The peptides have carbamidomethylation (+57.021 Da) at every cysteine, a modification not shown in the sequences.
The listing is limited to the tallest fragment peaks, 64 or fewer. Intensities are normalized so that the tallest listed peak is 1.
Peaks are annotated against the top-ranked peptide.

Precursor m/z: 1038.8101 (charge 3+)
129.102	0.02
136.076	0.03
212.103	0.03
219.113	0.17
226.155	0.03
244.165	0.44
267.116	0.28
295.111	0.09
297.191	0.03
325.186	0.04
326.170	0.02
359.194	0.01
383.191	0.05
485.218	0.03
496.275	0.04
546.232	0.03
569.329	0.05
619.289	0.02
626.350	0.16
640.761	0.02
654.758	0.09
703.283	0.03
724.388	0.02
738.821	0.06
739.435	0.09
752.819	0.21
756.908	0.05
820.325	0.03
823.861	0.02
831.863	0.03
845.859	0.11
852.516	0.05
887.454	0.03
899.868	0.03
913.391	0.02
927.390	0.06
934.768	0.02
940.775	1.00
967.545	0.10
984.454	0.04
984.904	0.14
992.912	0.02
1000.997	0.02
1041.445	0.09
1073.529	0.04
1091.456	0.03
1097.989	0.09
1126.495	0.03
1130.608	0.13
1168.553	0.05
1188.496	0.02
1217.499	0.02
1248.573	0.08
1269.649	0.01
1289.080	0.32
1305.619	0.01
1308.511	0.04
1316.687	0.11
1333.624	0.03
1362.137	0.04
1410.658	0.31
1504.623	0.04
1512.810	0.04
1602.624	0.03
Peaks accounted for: y25³⁺ at 940.775, y2 at 244.165, y25²⁺ at 1410.658, a2 at 267.116, y6 at 626.350, y10 at 1130.608, y11 at 1316.687, y9 at 967.545, y7 at 739.435, b2 at 295.111, y21²⁺ at 1248.573, y20²⁺ at 1168.553, y8 at 852.516, y13²⁺ at 756.908, y5 at 569.329, int GPLD at 383.191, y26³⁺ at 984.454, y13 at 1512.810, int PGGL at 325.186, y24²⁺ at 1362.137, imm Y at 136.076, y2-H2O at 226.155, int PGG at 212.103, y23²⁺ at 1333.624, b16²⁺ at 899.868, b14 at 1602.624, int PGGLC at 485.218, y1-H2O at 129.102, y17²⁺ at 1000.997, int PLD at 326.170, b17²⁺ at 992.912, b20²⁺ at 1188.496, b6 at 619.289, y3 at 359.194
Matches:
1. YMPGGLCGYDRDGCPVWYDIIGPLDPK [99%]
PTMs: only the fixed ones
Precursor error: -0.0 ppm
Share of listed intensity explained: 65%
Bonds covered: 17 of 26
Measured neutral mass: 3113.408 Da
Order not shown by the fragments: G5-L6, G8-D10, R11-C14, P15-V16, P23-L24, P26-K27

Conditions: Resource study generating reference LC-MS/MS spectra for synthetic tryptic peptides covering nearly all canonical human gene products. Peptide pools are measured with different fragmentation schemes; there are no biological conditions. The sample: run type: standard. For these spectra the fragmentation method was HCD. Material: synthetic peptides.